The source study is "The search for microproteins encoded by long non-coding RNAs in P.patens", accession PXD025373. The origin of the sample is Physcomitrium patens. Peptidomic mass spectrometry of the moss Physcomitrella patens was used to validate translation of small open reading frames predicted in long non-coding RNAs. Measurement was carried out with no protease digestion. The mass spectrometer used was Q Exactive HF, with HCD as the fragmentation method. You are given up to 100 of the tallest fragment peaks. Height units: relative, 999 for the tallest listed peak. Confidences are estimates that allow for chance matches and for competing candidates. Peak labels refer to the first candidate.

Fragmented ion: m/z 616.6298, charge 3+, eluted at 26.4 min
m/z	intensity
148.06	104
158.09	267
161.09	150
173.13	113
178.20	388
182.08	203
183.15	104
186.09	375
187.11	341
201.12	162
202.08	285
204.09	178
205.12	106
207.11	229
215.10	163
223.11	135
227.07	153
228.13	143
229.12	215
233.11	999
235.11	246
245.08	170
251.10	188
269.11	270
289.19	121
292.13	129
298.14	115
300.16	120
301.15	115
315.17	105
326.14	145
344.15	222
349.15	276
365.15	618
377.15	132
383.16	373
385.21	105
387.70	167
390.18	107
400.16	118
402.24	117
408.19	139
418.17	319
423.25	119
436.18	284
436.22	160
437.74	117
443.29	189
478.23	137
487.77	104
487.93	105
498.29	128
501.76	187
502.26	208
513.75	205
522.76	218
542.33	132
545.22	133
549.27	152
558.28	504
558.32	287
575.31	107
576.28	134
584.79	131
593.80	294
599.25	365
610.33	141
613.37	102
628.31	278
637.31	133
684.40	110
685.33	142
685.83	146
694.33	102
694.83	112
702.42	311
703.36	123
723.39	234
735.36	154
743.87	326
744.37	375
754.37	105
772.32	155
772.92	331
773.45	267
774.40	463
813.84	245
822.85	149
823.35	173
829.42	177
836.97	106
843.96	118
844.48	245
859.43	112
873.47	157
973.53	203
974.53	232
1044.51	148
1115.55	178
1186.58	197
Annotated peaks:
233.11 → y2 +DV
186.09 → b2 +NA
829.42 → b9
1044.51 → b12 +GSA
522.76 → b12^2+
1115.55 → b13 +A
558.28 → b13^2+
1186.58 → b14 +A
593.80 → b14^2+
637.31 → b15^2+ +S
694.33 → b16^2+ +N
743.87 → b17^2+ +V
215.10 → y2-H2O
344.15 → y3-H2O
478.23 → b11-H2O^2+
513.75 → b12-H2O^2+
549.27 → b13-H2O^2+
584.79 → b14-H2O^2+
628.31 → b15-H2O^2+
685.33 → b16-H2O^2+
735.36 → b17-NH3^2+
158.09 → a2
301.15 → int. SNV
685.83 → b16-H2O^2+ M+1
694.83 → b16^2+ M+1
744.37 → b17^2+ M+1
Putative IDs: {"NAGSTAKQAGSAAASNVEDV": 0.90}
Modified residues: none
Chemical formula: C73H122N24O32
Theoretical neutral mass: 1846.8657 Da
Share of listed intensity explained: 31%
Backbone bonds with an ion: 9 of 19
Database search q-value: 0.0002
Protein match: Uncharacterized protein (LOC112272658, A0A2K1IX92)
Protein's organism: Physcomitrium patens
Observed mass: 1846.868 Da
Apparently also in the isolation window: SSKVDSVAVEAAGEKVKAA, 3+, precursor 616.00. Ions: y2 161.09, y3 289.19, b4 402.24, y7 702.42, b7 703.36, b8 774.40, y9 844.48, b9 873.47, y10 973.53